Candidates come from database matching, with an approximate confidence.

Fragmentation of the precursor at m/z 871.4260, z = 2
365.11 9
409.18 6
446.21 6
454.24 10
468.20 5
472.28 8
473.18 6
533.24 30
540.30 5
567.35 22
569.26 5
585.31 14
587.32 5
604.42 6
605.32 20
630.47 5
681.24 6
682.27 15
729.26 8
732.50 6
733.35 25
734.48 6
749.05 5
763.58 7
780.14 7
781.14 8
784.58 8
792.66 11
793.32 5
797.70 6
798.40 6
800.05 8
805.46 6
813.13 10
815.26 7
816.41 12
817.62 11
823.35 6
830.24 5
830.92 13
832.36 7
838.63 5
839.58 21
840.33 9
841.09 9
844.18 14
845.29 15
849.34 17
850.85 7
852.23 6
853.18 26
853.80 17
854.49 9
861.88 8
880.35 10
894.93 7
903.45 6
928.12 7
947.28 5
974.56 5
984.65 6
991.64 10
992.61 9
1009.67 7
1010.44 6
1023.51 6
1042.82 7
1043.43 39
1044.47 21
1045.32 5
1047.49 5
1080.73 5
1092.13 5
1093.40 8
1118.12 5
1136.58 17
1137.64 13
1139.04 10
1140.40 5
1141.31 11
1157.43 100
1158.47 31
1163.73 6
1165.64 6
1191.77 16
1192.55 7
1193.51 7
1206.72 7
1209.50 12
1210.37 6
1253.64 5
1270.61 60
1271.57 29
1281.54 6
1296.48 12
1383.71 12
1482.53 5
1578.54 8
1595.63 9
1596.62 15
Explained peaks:
| m/z | ion |
|---|---|
| 1157.43 | y9 |
| 1270.61 | y10 |
| 1043.43 | y8 |
| 1158.47 | y9 M+1 |
| 533.24 | y4 |
| 1271.57 | y10 M+1 |
| 733.35 | y6 |
| 567.35 | b6-H2O |
| 1044.47 | y8 M+1 |
| 845.29 | b8-NH3 |
| 682.27 | b7-NH3 |
| 585.31 | b6 |
| 1383.71 | y11 |
| 1296.48 | b12 |
| 1209.50 | b11 |
| 792.66 | y13 2+ |
| 454.24 | b5-H2O |
| 880.35 | y7 |
| 1595.63 | b14 |
| 472.28 | b5 |
| 1210.37 | b11 M+1 |
| 604.42 | y5 |
| 446.21 | y3 |
| 734.48 | y6 M+1 |
| 681.24 | b7-H2O |
| 1253.64 | y10-NH3 |
| 1482.53 | b13 |
| 1140.40 | y9-NH3 |
| 587.32 | y5-NH3 |
Sequence: GTEALLNYM[Oxidation]EASWLK 0.99
Modified residues: oxidation on M9; Monoisotopic mass: 1740.8393 Da; Error: -1.0 ppm; Measured neutral mass: 1740.837 Da; Order not shown by the fragments: G1-T2, E3-A4

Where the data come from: Protein digestion was performed with trypsin. Spectra were acquired by CID fragmentation; the instrument was LTQ Orbitrap Velos. Fragments were measured at unit resolution, so match them within 0.5 m/z.